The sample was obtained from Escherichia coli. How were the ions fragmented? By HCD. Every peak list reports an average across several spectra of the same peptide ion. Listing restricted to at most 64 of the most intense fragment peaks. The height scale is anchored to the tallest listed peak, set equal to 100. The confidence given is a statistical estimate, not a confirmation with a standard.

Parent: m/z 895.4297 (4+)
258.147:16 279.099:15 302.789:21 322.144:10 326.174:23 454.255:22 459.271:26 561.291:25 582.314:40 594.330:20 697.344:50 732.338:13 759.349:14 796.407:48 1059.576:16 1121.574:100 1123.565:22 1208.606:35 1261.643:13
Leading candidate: SLGC(cam)SNIDYLVPNRFEDGYGLSPEVVDQAHAR - 0.90
Elemental formula: C155H236N44O52S
Calculated monoisotopic mass: 3577.6896 Da
Protein match: Single-stranded-DNA-specific exonuclease RecJ (recJ, P21893)
Protein's organism: Escherichia coli
Explained peaks: 454.255 y4 | 582.314 y5 | 697.344 y6 | 796.407 y7 | 1121.574 y10 | 561.291 y10^2 | 1208.606 y11 | 258.147 b3 | 732.338 b7 | 279.099 int DY | 326.174 int PEV | 759.349 int PNRFED